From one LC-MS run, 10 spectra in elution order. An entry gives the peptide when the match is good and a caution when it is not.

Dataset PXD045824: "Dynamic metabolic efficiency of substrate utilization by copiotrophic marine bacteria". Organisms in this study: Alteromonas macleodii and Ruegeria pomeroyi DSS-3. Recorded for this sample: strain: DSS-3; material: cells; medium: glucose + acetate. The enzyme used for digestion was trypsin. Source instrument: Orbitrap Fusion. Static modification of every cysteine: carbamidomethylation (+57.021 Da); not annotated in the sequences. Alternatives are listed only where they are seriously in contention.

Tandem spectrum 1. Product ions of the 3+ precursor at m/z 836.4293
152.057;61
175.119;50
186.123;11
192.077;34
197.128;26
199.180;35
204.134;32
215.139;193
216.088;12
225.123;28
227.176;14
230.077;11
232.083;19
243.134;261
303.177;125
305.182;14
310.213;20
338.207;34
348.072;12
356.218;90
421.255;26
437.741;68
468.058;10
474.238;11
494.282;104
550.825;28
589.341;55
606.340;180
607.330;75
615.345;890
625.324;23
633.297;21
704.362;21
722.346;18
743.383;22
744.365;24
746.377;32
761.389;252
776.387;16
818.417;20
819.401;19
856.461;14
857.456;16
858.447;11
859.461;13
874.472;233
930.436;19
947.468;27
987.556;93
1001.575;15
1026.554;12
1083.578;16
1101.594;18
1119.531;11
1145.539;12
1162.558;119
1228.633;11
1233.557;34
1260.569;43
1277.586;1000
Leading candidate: no confident match

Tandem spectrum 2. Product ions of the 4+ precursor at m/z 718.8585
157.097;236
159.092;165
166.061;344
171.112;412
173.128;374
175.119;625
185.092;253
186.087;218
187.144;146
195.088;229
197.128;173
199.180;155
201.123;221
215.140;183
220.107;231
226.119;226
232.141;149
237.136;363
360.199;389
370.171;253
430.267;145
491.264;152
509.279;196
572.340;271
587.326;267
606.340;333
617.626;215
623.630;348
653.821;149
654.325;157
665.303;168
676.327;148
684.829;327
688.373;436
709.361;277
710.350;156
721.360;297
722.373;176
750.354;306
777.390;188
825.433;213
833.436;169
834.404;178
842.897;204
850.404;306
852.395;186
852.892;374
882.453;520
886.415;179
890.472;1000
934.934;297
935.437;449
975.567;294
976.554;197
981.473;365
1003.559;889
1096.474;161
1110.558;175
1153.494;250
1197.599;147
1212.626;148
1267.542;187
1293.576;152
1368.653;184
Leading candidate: none found
Some peaks fit a peptide that may have been co-isolated: LITHGPDVGLPSGQMGNSEVGHTNIGAGR, 4+, precursor 718.61. Ions: y(1) 175.12, y(2) 232.14, y(4) 360.20, y(6) 587.33, y(7) 688.37, y(8) 825.43, y(9) 882.45, b(9) 890.47, b(10) 1003.56, y(11) 1110.56, y(12) 1197.60, y(14) 1368.65

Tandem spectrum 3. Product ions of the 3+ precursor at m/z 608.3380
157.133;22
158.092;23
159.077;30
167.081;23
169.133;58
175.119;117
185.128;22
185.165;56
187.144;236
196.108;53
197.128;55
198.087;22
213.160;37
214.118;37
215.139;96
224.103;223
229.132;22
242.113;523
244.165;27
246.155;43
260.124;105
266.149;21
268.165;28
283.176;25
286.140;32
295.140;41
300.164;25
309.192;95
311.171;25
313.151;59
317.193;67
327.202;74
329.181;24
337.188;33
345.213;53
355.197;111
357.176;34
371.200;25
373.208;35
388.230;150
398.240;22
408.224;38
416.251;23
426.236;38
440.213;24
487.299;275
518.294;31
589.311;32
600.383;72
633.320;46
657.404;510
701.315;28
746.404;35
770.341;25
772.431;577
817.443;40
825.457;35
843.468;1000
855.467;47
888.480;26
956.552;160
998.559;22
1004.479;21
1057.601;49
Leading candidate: LDGAVPRQAIRELNDR, moderate
Fragment matches:
157.133;22 = ?
158.092;23 = y(1)-NH3
159.077;30 = ?
167.081;23 = ?
169.133;58 = ?
175.119;117 = y(1)
185.128;22 = ?
185.165;56 = ?
187.144;236 = ?
196.108;53 = ?
197.128;55 = ?
198.087;22 = ?
213.160;37 = ?
214.118;37 = ?
215.139;96 = ?
224.103;223 = ?
229.132;22 = ?
242.113;523 = ?
244.165;27 = ?
246.155;43 = ?
260.124;105 = ?
266.149;21 = ?
268.165;28 = ?
283.176;25 = ?
286.140;32 = b(3)
295.140;41 = ?
300.164;25 = ?
309.192;95 = ?
311.171;25 = ?
313.151;59 = ?
317.193;67 = ?
327.202;74 = ?
329.181;24 = a(4)
337.188;33 = ?
345.213;53 = ?
355.197;111 = ?
357.176;34 = b(4)
371.200;25 = ?
373.208;35 = ?
388.230;150 = ?
398.240;22 = ?
408.224;38 = ?
416.251;23 = ?
426.236;38 = ?
440.213;24 = ?
487.299;275 = ?
518.294;31 = ?
589.311;32 = ?
600.383;72 = ?
633.320;46 = ?
657.404;510 = ?
701.315;28 = ?
746.404;35 = ?
770.341;25 = ?
772.431;577 = ?
817.443;40 = ?
825.457;35 = ?
843.468;1000 = ?
855.467;47 = ?
888.480;26 = ?
956.552;160 = ?
998.559;22 = ?
1004.479;21 = ?
1057.601;49 = ?
Probable co-eluting peptide: GTTIADGIVAAAR, 2+, precursor 608.34. Ions: b(2) 159.08, y(2) 246.16, b(3) 260.12, y(3) 317.19, b(4) 373.21, y(4) 388.23, y(5) 487.30, y(6) 600.38, y(7) 657.40, y(8) 772.43, y(9) 843.47, y(10) 956.55, y(11) 1057.60

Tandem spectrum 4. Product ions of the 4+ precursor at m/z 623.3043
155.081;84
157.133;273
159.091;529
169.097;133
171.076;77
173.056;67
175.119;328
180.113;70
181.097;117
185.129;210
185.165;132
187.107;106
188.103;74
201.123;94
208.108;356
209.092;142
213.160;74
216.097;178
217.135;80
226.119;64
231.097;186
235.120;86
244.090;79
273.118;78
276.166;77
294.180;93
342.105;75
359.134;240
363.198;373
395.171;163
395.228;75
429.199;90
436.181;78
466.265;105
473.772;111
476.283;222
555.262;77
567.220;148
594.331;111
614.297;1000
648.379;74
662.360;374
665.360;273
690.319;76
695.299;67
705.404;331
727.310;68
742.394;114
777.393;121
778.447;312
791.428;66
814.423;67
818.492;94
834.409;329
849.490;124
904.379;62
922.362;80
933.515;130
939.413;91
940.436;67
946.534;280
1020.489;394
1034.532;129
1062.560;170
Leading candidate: unidentified
Some peaks fit a peptide that may have been co-isolated: NTGYWGDQPALAQATFK, 3+, precursor 623.30. Ions: b(2) 216.10, b(3) 273.12, y(2) 294.18, y(3) 395.23, b(4) 436.18, y(4) 466.27, y(6) 665.36, y(7) 778.45, y(9) 946.53

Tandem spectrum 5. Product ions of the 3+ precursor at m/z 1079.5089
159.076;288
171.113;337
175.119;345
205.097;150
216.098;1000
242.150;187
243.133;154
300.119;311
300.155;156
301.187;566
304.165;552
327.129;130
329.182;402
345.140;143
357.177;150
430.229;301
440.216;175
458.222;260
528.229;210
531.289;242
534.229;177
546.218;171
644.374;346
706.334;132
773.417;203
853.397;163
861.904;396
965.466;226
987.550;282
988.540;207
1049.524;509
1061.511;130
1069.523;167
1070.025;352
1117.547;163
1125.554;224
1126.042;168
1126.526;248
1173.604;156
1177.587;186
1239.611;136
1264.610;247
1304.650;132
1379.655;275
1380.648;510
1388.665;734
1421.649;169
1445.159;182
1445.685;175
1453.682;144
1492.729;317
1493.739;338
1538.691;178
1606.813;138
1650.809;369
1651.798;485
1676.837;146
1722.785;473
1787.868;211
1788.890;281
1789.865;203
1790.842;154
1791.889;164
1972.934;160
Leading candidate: not identified

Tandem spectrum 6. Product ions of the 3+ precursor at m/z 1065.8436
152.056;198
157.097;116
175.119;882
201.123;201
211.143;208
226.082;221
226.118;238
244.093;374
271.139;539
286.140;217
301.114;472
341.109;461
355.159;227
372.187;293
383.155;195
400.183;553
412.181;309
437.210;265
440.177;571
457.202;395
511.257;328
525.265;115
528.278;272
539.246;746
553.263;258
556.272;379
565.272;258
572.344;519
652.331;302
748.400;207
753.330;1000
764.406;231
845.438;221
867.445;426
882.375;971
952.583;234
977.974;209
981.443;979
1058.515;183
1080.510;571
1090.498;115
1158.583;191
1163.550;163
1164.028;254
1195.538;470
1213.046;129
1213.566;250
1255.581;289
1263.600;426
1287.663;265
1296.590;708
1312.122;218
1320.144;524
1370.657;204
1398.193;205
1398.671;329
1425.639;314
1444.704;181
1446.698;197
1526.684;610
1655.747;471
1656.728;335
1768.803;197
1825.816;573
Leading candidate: unidentified

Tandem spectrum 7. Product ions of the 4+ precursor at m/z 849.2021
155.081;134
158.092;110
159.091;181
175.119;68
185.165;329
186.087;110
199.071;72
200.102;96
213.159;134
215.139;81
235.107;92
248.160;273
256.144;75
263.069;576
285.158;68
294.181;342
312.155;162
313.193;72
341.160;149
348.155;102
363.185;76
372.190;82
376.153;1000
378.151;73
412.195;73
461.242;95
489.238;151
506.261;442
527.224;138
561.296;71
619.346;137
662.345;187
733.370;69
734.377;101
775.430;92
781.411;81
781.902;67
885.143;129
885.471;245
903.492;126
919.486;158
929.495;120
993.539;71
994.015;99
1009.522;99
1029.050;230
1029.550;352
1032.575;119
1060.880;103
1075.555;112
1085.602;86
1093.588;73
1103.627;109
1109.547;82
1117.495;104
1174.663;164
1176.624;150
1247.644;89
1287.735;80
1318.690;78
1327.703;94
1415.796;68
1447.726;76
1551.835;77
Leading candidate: unknown

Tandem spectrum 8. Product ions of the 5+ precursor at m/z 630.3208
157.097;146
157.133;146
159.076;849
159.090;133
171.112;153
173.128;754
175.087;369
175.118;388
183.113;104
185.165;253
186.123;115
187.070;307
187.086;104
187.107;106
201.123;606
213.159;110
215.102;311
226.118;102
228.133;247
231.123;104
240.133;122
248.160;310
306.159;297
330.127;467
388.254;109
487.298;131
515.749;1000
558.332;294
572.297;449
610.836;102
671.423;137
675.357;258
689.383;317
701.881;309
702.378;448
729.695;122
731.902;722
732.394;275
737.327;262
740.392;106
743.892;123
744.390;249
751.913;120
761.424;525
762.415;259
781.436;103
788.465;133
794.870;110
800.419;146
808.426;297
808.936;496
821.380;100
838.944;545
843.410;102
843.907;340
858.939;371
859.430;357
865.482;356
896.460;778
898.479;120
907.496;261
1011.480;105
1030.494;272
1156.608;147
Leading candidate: not identified

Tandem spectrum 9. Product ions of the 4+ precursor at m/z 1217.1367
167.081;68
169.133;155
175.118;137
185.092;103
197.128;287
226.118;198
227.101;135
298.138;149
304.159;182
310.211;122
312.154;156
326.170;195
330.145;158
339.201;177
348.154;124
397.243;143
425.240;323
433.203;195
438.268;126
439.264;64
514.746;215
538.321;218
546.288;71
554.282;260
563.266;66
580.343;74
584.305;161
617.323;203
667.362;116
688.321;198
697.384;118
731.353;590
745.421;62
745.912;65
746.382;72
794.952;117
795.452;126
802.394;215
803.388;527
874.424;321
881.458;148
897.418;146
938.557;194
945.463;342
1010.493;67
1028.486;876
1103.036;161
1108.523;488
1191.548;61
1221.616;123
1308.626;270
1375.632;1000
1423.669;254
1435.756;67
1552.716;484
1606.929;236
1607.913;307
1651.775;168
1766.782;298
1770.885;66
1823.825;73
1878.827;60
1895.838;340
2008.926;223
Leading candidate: not identified

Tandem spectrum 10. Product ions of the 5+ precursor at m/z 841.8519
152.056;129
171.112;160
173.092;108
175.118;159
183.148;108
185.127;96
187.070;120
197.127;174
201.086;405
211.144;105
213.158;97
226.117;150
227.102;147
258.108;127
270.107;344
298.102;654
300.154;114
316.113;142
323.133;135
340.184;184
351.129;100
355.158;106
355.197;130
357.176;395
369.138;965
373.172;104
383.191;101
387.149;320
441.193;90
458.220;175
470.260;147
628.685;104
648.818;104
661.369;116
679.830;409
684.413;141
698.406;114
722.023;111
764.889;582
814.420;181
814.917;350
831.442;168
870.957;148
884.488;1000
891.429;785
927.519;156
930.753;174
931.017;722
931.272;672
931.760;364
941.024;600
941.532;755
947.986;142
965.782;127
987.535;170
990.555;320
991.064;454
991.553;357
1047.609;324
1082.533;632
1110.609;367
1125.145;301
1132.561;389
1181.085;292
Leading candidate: not identified